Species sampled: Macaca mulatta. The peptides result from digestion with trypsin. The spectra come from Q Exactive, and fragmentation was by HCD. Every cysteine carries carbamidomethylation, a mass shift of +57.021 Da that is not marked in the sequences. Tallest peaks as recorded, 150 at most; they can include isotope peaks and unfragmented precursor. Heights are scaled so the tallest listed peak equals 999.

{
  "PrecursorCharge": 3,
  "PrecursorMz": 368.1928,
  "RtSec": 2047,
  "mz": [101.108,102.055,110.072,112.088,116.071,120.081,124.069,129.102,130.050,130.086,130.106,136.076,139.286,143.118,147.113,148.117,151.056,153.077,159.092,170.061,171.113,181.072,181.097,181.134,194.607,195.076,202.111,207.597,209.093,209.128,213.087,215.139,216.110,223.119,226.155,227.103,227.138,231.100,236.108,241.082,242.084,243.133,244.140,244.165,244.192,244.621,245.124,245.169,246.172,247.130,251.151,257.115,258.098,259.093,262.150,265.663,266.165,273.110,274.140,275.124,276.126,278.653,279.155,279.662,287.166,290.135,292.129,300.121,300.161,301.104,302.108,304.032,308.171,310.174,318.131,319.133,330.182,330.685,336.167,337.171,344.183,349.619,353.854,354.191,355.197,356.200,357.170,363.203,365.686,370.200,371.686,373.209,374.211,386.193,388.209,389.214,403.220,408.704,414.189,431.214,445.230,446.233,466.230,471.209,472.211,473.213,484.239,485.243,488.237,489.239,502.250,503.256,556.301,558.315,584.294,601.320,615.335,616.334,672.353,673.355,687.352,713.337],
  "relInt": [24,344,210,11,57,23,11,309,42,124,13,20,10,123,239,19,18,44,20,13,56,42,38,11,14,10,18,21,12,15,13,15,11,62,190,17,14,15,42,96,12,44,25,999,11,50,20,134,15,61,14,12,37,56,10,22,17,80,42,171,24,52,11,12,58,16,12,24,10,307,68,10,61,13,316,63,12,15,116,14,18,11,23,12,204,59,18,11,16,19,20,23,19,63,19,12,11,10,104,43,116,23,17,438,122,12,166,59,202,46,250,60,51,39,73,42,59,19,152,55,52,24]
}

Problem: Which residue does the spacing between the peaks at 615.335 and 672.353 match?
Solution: The observed gap, 57.018, agrees with the residue mass of glycine (G), 57.021.

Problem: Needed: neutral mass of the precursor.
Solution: 1101.557 Da [(m/z − 1.00728) × 3].

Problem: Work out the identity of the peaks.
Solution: 147.113 y1, 244.165 y2, 373.209 y3, 502.250 y4, 615.335 y5, 308.171 y5^2, 672.353 y6, 181.072 b1, 318.131 b2, 431.214 b3, 216.110 b3^2, 488.237 b4, 244.621 b4^2, 601.320 b5, 365.686 b6^2, 129.102 y1-H2O, 130.086 y1-NH3, 226.155 y2-H2O, 227.138 y2-NH3, 355.197 y3-H2O, 484.239 y4-H2O, 300.121 b2-H2O, 153.077 a1, 290.135 a2, 403.220 a3, 143.118 int LG-CO, 171.113 int LG, 209.093 int EP-H2O, 215.139 int LE-CO, 227.103 int EP, 241.082 int EE-H2O, 243.133 int LE, 251.151 int HL, 259.093 int EE, 101.108 imm(K), 102.055 imm(E), 110.072 imm(H), 130.106 y1-H2O M+1, 148.117 y1 M+1, 242.084 int EE-H2O M+1, 245.124 b4^2 M+1, 319.133 b2 M+1, 356.200 y3-H2O M+1, 485.243 y4-H2O M+1, 489.239 b4 M+1, 503.256 y4 M+1, 616.334 y5 M+1, 673.355 y6 M+1

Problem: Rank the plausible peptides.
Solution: (carb)-HHLGLEEPK [fairly confident]

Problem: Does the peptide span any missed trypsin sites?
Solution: No.

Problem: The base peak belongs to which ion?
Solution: m/z 244.165 corresponds to y2, i.e. the last 2 residues (PK), charge 1+.

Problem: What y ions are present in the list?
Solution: y1, y2, y3, y4, y5 and y6.

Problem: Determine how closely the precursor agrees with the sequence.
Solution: m/z (calc) = 368.1928; error = -0.1 ppm.